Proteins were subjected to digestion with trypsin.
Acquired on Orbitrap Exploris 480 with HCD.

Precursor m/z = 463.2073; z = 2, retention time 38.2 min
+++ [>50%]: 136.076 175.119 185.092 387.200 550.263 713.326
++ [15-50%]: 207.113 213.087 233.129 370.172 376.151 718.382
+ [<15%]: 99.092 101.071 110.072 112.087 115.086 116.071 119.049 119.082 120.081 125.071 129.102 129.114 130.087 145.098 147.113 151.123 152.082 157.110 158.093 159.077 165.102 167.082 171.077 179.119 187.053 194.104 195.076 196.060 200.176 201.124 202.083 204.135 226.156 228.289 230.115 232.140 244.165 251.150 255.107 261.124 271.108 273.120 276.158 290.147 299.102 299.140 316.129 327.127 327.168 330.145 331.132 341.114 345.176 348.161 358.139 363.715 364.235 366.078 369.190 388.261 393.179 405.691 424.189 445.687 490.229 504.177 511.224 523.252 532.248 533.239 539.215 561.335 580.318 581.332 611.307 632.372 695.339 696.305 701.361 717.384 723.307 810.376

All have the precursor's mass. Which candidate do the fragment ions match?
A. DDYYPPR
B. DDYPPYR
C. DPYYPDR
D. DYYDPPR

C
Matching b and y ions: 4 for A, 4 for B, 10 for C and 3 for D.

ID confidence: 99%
Annotation: 112.087 (imm(R-NH3)); 129.114 (imm(R)); 136.076 (imm(Y)); 157.110 (y1-H2O); 158.093 (y1-NH3); 175.119 (y1); 185.092 (a2); 195.076 (b2-H2O); 213.087 (b2); 233.129 (internal-PY-CO); 261.124 (internal-PY); 273.120 (y2-NH3); 290.147 (y2); 358.139 (b3-H2O); 369.190 (y3-H2O); 370.172 (y3-NH3); 376.151 (b3); 387.200 (y3); 405.691 (y6^2+); 424.189 (internal-PYY); 511.224 (a4); 532.248 (y4-H2O); 533.239 (y4-NH3); 539.215 (b4); 550.263 (y4); 696.305 (y5-NH3); 713.326 (y5); 810.376 (y6)